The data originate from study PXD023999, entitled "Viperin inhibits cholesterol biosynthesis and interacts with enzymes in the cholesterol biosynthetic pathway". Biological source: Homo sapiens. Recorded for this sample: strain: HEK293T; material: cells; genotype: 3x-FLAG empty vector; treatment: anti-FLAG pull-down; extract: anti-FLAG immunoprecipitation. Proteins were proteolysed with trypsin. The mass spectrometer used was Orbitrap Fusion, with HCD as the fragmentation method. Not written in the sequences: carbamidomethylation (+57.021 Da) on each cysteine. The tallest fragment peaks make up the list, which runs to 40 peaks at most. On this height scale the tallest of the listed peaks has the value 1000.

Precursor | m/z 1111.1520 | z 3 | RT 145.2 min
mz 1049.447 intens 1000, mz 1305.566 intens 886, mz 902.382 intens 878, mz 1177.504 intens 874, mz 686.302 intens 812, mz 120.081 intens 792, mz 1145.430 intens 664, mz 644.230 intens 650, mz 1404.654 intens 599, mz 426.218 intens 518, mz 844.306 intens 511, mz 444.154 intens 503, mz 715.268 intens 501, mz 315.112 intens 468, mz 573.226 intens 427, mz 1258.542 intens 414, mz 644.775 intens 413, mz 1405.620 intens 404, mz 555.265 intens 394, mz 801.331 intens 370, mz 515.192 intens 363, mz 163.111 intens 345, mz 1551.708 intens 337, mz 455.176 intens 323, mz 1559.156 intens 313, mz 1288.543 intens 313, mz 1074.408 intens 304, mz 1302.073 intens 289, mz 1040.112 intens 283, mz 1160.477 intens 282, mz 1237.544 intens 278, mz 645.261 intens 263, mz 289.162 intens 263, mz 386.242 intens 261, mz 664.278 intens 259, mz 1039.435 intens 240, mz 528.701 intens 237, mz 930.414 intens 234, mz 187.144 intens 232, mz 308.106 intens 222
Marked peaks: no ion series assigned
Assignment: unknown
Observed mass: 3330.434 Da